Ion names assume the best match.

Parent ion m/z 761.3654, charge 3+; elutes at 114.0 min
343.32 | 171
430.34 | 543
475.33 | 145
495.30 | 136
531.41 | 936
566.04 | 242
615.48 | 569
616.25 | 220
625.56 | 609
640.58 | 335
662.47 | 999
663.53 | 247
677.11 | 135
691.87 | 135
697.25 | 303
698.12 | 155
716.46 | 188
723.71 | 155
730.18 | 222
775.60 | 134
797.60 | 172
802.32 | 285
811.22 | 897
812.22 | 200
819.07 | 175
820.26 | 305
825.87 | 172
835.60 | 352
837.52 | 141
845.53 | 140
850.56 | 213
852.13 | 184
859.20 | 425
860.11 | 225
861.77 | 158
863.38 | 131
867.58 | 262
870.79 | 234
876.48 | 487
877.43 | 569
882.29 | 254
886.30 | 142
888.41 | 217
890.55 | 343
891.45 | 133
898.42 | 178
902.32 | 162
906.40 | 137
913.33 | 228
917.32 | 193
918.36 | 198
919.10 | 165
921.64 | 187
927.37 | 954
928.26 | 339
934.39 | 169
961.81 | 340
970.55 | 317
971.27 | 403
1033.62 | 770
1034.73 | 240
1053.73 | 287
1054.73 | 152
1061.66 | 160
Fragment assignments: y3 +PAR (343.32) | y4 +S (430.34) | y5 +T (531.41) | y6 +M (662.47) | y7 +L (775.60) | y8 +D (890.55) | y9 +Y (1053.73) | y11++ +PV (625.56) | b9 (1033.62) | b10++ +P (566.04) | b11++ +V (615.48) | b12++ +Y (697.25) | b14++ +DL (811.22) | b15++ +M (876.48) | b16++ +T (927.37) | b17++ +S (970.55) | b15-H2O++ (867.58) | y6 isotope (663.53) | y8 isotope (891.45) | b9 isotope (1034.73)
Leading candidate: GDTDRM[+15.9949]LDLPVYDLMTSPAR
Est. probability: 0.99
Mods: oxidation on M6; Mass error: +1.1 ppm; Backbone bonds with an ion: 9 of 19

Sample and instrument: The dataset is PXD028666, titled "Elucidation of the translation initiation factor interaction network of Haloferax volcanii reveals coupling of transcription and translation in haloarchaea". Taxonomy: Haloferax volcanii. Nickel-chelating Sepharose affinity eluates dialyzed, trypsin digested, C18 desalted; nanoLC on 50 cm C18 column, Orbitrap Velos Pro, data-dependent CID or HCD MS/MS; Proteome Discoverer SEQUEST search. Conditions of this sample: material: cytoplasmic extract, nickel affinity eluate; extract: His6-tag co-affinity isolation, tryptic digest. Proteolysis: trypsin. Instrument used: LTQ Orbitrap Velos. Fragmentation used: CID. Low-resolution MS/MS; allow 0.5 m/z on fragment masses.